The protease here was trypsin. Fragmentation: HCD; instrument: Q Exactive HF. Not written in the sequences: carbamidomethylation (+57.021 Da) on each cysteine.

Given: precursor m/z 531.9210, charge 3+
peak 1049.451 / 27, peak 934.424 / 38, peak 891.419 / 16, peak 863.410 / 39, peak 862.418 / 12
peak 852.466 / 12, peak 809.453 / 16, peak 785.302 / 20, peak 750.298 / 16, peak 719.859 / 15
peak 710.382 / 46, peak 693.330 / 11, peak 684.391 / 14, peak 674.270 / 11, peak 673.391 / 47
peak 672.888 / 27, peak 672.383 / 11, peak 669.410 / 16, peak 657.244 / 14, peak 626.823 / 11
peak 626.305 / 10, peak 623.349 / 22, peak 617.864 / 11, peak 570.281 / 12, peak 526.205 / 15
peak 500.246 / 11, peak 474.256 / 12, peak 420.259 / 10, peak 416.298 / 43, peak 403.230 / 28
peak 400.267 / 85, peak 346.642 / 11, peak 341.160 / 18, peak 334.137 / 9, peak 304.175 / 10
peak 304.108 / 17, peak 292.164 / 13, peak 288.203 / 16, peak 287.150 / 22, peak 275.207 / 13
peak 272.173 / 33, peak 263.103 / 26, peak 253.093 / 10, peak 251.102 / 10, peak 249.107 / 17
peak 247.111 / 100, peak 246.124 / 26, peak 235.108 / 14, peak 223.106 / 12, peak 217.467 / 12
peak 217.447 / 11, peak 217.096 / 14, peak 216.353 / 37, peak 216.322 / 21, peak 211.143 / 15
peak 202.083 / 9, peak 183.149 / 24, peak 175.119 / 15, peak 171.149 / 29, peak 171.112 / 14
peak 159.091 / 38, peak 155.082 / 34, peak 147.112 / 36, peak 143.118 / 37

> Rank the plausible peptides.
SWHDMQVSNAYKK
Certainty: 0.99
Competing matches: -

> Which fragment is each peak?
710.382 = y6, 159.091 = imm W, 147.112 = y1, 246.124 = a2, 623.349 = y5, 785.302 = b6, 809.453 = y7, 526.205 = b4, 657.244 = b5, 275.207 = y2, 420.259 = y3-H2O

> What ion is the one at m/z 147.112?
The identity of the m/z 147.112 peak is y1: the last residue (K), charge 1+.

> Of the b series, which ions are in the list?
b4, b5 and b6.

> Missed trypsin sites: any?
1, after K12.

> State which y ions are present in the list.
y1, y2, y5, y6 and y7.